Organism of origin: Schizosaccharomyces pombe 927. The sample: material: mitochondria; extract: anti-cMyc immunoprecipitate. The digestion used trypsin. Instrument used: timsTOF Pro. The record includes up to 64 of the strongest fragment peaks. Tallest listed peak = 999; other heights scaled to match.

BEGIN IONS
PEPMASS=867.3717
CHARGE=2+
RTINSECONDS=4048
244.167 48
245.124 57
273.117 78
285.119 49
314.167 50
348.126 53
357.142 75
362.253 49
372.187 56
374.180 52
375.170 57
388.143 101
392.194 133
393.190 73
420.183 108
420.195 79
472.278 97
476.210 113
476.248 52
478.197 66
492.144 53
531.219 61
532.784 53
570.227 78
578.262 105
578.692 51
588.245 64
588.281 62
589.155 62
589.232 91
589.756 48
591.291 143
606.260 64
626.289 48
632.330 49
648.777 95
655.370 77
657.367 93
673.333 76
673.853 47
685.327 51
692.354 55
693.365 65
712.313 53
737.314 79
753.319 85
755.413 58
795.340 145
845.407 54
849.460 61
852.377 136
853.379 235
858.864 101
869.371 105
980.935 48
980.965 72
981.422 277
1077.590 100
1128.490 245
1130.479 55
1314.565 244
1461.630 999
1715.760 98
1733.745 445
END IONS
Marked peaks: a4 = 245.124, b4 = 273.117, a5 = 392.194, b5 = 420.183, internal C(+57.02)TDD = 492.144, a7 = 578.262, b7-18 = 588.245, y5 = 591.291, b7 = 606.260, y11-18(2+) = 648.777, y6 = 692.354, b8 = 753.319, y14(2+) = 795.340, y7 = 852.377, precursor-17(2+) = 858.864, y8 = 981.422, y9 = 1128.490, y11 = 1314.565, y12 = 1461.630, precursor = 1733.745
Best candidate: GSGAFGEFEC(+57.02)TDDITK
P(correct): 99%
Chemical formula: C73H108N18O29S
Precursor error: +2.2 ppm
Explained intensity: 54%
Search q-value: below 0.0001
Protein match: Catalase (cta1, P55306)
Species: Schizosaccharomyces pombe
Neutral mass: 1732.729 Da
Residues the ladder does not order: G1-S2, G3-A4, G6-E7, D12-K16